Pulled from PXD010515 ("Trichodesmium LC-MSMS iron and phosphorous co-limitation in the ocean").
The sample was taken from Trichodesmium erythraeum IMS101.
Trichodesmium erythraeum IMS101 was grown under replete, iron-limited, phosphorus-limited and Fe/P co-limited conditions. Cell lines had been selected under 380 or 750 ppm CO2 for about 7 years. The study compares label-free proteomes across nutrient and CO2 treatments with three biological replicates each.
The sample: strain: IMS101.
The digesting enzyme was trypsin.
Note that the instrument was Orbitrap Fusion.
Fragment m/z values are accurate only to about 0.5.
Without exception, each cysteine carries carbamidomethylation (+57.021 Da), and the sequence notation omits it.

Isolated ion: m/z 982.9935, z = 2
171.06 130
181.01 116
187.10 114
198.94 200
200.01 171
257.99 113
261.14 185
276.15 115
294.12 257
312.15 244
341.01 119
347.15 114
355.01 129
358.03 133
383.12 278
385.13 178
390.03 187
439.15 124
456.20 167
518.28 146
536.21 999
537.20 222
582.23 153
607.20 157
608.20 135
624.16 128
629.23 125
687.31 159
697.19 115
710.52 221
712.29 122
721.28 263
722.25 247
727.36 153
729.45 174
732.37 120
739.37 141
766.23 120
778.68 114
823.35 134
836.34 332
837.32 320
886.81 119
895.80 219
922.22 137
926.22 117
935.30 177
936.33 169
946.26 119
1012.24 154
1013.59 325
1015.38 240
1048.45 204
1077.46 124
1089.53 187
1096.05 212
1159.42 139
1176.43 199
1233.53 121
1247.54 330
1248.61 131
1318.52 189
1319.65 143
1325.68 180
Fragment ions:
ion	m/z
y2+ +EK	276.15
y3+ +Y	439.15
y4+ +P	536.21
y5+ +A	607.20
y6+ +N	721.28
y7+ +D	836.34
y8+ +V	935.30
y9+ +I	1048.45
y10+ +Q	1176.43
y11+ +A	1247.54
y12+ +A	1318.52
b2-H2O+	171.06
b6-H2O+	629.23
y4+ isotope	537.20
y11+ isotope	1248.61
y12+ isotope	1319.65
Likeliest peptide: GMFPTIAAQIVDNAPYEK
Confidence: very strong
Formula: C89H137N21O27S
Share of listed intensity explained: 33%
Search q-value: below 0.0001
Source protein: Photosystem II extrinsic protein U (psbU, Q10VH7)
Protein positions: 78-95
Observed mass: 1963.972 Da
Order not shown by the fragments: G1-I6, E17-K18